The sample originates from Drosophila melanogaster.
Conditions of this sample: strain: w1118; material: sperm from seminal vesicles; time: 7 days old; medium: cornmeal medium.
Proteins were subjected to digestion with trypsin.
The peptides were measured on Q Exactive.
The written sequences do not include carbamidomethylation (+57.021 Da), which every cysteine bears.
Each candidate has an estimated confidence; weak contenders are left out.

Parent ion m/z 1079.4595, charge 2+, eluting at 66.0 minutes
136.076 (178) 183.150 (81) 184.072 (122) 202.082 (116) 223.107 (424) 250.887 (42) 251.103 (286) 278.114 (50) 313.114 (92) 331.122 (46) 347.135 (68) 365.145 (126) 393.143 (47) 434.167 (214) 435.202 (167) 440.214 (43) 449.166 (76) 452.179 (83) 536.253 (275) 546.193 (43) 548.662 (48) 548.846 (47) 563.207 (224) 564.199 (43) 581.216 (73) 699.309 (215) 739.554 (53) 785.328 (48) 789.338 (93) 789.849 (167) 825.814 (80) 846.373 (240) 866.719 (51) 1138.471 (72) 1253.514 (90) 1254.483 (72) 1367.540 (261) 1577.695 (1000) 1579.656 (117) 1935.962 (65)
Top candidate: SYNSEPINDYEFYTGCAK [very high, 99%]
Elemental formula: C95H132N22O34S; Precursor error: +2.2 ppm; Explained intensity: 82%; Bond coverage: 11 of 17; Source protein: Dynein heavy chain at 62B (Dhc62B, Q7KVA7); Organism: Drosophila melanogaster; Observed mass: 2156.904 Da
Fragment annotation:
m/z 435.202: y4
m/z 536.253: y5 +T
m/z 699.309: y6 +Y
m/z 846.373: y7 +F
m/z 1138.471: y9 +YE
m/z 1253.514: y10 +D
m/z 1367.540: y11 +N
m/z 1577.695: y13 +PI
m/z 789.338: y13(2+)
m/z 251.103: b2 +SY
m/z 365.145: b3 +N
m/z 452.179: b4 +S
m/z 581.216: b5 +E
m/z 347.135: b3-H2O
m/z 434.167: b4-H2O
m/z 563.207: b5-H2O
m/z 564.199: b5-NH3
m/z 223.107: a2
m/z 184.072: int. NS-H2O
m/z 202.082: int. NS
m/z 278.114: int. YN
m/z 313.114: int. NSE-H2O
m/z 331.122: int. NSE
m/z 393.143: int. NDY
m/z 440.214: int. PIND
m/z 136.076: imm. Y